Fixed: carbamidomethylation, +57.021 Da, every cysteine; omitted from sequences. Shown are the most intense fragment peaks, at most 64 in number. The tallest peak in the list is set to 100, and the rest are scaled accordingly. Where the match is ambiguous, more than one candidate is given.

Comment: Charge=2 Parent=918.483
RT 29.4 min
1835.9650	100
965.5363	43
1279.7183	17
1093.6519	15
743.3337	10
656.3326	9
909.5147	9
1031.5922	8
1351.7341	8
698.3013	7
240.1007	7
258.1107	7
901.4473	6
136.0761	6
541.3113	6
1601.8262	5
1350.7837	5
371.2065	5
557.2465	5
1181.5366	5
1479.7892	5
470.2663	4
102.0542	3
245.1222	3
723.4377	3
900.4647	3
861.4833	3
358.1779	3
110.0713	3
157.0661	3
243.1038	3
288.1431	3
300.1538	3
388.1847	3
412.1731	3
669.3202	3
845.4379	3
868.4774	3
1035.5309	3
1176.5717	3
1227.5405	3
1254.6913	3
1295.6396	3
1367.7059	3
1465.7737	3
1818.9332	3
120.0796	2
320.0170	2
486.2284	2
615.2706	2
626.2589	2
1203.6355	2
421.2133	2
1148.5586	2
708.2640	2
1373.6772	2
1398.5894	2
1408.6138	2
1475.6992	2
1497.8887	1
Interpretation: EQVEAWKPIVDAVHSK - almost certain, 99%
Mods: none; Calculated monoisotopic mass: 1834.9577 Da; Explained intensity: 64%; Backbone bonds with an ion: 12 of 15; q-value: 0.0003; Protein's organism: Cucumis melo; Neutral mass: 1834.951 Da; Residues whose order the peaks leave open: E1-Q2, I9-V10, H14-S15
Annotation:
  102.0542 a1
  110.0713 imm H
  240.1007 b2-H2O
  258.1107 b2
  300.1538 internal-VEA
  371.2065 y3
  470.2663 y4
  486.2284 b4
  541.3113 y5
  557.2465 b5
  656.3326 y6
  743.3337 b6
  845.4379 b15 2+
  868.4774 y8
  965.5363 y9
  1093.6519 y10
  1279.7183 y11
  1295.6396 b11
  1465.7737 b13
  1479.7892 y13
  1835.9650 p

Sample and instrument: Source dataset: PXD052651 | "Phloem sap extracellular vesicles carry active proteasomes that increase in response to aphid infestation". The biological source of the sample is Cucumis melo var. momordica. The sample: material: phloem sap extracellular vesicles. Digestion was done with trypsin. Which instrument? TripleTOF 5600.